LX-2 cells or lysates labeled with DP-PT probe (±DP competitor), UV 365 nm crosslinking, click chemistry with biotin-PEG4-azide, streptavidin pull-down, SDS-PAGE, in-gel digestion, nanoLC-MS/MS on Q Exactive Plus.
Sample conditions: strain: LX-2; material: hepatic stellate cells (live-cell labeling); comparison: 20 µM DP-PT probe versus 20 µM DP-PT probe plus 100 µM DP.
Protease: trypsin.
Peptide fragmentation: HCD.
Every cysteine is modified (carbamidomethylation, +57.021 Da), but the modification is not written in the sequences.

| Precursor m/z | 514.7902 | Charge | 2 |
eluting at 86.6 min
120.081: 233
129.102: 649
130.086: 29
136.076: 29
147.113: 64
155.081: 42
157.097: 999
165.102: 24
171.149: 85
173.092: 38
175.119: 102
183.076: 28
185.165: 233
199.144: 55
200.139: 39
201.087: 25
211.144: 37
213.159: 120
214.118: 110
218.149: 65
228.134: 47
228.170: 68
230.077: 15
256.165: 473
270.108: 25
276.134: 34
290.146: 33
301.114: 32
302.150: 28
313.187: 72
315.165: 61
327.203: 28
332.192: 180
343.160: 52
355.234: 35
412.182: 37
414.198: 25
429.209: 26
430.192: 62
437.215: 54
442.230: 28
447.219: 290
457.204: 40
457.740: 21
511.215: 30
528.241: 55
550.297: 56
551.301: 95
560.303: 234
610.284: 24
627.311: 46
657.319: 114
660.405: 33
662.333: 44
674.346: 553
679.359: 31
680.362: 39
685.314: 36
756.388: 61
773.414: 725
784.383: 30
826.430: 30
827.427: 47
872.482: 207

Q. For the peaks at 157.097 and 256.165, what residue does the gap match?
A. The gap is 99.068, which matches valine (V), residue mass 99.068.

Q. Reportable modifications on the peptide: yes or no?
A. Yes, this peptide has carbamylation on the N-terminus.

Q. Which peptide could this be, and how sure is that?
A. [+43.0058]-LVVNIDNAK (good)

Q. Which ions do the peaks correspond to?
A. a1 at 129.102, y1-NH3 at 130.086, y1 at 147.113, b1 at 157.097, int. VV-CO at 171.149, int. VV at 199.144, y2-H2O at 200.139, int. VN at 214.118, y2 at 218.149, int. NI at 228.134, a2 at 228.170, int. DN at 230.077, b2 at 256.165, int. DNA at 301.114, int. VVN at 313.187, y3-NH3 at 315.165, int. VNI at 327.203, y3 at 332.192, int. NID at 343.160, b3 at 355.234, int. IDNA at 414.198, y4-H2O at 429.209, y4-NH3 at 430.192, int. VNID at 442.230, y4 at 447.219, int. NIDN at 457.204, y5 at 560.303, y6-NH3 at 657.319, y6 at 674.346, b6-NH3 at 680.362, y7-NH3 at 756.388, y7 at 773.414, y8 at 872.482

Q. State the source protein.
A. Keratin, type I cuticular Ha4 (KRT34, O76011), residues 127 to 135.

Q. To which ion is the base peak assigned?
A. m/z 157.097 = b1; the first residue (L), charge 1+.

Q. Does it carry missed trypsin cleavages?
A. No missed cleavages.

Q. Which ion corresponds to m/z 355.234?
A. m/z 355.234 represents b3, namely the first 3 residues (LVV), charge 1+.